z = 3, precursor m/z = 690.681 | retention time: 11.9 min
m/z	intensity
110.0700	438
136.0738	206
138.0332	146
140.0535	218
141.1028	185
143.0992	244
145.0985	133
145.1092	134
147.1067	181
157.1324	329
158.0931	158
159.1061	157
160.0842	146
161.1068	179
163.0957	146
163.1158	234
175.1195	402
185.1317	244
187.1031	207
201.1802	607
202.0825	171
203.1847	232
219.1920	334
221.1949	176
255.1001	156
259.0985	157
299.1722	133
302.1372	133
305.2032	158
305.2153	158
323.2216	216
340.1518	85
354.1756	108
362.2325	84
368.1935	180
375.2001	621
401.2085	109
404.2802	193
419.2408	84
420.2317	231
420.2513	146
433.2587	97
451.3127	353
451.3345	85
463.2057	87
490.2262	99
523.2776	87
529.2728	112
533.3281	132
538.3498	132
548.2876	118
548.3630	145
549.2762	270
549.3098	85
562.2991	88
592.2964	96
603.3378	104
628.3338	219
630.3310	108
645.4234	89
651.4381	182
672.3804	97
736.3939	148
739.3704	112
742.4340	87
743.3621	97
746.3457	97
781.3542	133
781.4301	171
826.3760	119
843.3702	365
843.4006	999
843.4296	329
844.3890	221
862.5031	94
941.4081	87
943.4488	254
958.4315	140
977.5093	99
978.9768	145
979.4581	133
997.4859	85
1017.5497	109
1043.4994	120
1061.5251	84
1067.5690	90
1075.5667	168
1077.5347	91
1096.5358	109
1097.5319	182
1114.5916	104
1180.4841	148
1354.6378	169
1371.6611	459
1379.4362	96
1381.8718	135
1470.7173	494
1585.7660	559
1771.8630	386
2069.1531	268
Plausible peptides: {"LANSVDVGSLRDPQQDAER": "99%"}
Mods: none
Measured neutral mass: 2069.021 Da
Assigned peaks:
- 175.1195: y(1) +R
- 375.2001: y(3) +AE
- 490.2262: y(4) +D
- 746.3457: y(6) +QQ
- 843.4006: y(7) +P
- 958.4315: y(8) +D
- 1371.6611: y(12)
- 1470.7173: y(13) +V
- 1585.7660: y(14) +D
- 1771.8630: y(16) +SV
- 943.4488: y(17)^2+ +N
- 978.9768: y(18)^2+ +A
- 185.1317: b(2) +LA
- 299.1722: b(3) +N
- 843.4296: b(9)
- 158.0931: y(1)-NH3
- 826.3760: y(7)-NH3
- 941.4081: y(8)-NH3
- 1354.6378: y(12)-NH3
- 368.1935: b(4)-H2O
- 739.3704: b(8)-NH3
- 548.2876: b(11)-NH3^2+
- 157.1324: a(2)
- 302.1372: internal SVD
- 354.1756: internal PQQ

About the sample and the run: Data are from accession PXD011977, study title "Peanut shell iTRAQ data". The sample originates from Arachis hypogaea. Recorded for this sample: run type: fraction series; material: shell; extract: high-pH reversed-phase peptide fraction; itraq channels: mixed treatment conditions. Cleaved with trypsin. The instrument in this experiment was TripleTOF 5600.